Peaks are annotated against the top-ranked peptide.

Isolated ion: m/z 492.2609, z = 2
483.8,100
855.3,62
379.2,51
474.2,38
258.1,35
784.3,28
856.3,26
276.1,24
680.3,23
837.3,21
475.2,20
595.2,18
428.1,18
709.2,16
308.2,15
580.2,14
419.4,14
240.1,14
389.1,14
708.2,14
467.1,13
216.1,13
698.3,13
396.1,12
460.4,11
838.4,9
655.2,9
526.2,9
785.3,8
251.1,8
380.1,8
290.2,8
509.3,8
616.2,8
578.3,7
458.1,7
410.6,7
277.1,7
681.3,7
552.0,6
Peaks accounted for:
* 276.1 = y2 +EK
* 389.1 = y3 +I
* 526.2 = y4 +H
* 655.2 = y5 +E
* 784.3 = y6 +E
* 855.3 = y7 +A
* 428.1 = y7(2+)
* 458.1 = b4
* 595.2 = b5 +H
* 708.2 = b6 +I
* 837.3 = b7 +E
* 258.1 = y2-H2O
* 509.3 = y4-NH3
* 578.3 = b5-NH3
* 680.3 = a6
* 419.4 = b7(2+) or y7-H2O(2+)
* 785.3 = y6 13C
* 838.4 = b7 13C
* 856.3 = y7 13C
Ranking:
1) KAEEHIEK, 99%
Mods: none; Formula: C42H70N12O15; Precursor error: -1.1 ppm; Intensity explained: 48%; Bonds covered: 7 of 7; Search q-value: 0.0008; Protein: Alkaline phosphatase synthesis sensor protein PhoR (phoR, P23545); Protein positions: 38-45; Order taken from the database: none

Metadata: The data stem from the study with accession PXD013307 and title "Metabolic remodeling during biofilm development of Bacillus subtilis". Biological source: Bacillus subtilis subsp. subtilis NCIB 3610 = ATCC 6051 = DSM 10. The sample: strain: NCIB 3610; material: pellicle biofilm cells; time: 28 h. Digestion was done with trypsin. Which fragmentation method? HCD. Fragment masses are of low resolution, good to about 0.5 m/z.